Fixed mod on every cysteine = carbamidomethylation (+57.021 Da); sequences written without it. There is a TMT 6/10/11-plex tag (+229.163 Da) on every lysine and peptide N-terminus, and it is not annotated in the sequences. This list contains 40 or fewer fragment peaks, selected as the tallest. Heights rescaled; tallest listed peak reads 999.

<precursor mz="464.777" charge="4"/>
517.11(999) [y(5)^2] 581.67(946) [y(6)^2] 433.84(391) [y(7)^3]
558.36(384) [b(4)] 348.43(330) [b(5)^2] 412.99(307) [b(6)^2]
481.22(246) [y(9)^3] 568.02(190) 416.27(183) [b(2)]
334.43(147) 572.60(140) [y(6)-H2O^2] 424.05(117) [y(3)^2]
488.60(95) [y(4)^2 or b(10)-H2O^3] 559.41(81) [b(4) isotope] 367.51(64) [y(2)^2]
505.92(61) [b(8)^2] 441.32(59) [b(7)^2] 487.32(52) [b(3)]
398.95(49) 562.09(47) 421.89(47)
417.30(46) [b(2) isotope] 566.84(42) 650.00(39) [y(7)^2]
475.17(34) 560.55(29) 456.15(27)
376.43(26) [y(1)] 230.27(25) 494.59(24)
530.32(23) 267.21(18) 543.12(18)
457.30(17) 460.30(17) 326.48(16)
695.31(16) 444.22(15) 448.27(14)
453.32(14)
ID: ADAAHEGEIKK, very high
Formula: C73[13C]12H141N18[15N]3O24 | Theoretical neutral mass: 1855.0772 Da | Matched intensity: 85% | Cleavages seen: 9 of 10 | Source protein: 60S ribosomal protein L10a (PAPYR_5675, A0ABQ8UKK6) | Protein positions: 68-78 | Taxon: Paratrimastix pyriformis | Residues whose order the peaks leave open: A1-D2

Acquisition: The material is from Paratrimastix pyriformis. The peptides come from proteins digested with trypsin. Precursors were fragmented using CID; instrument: Orbitrap Fusion. The fragment scans are low resolution (about ±0.5 m/z).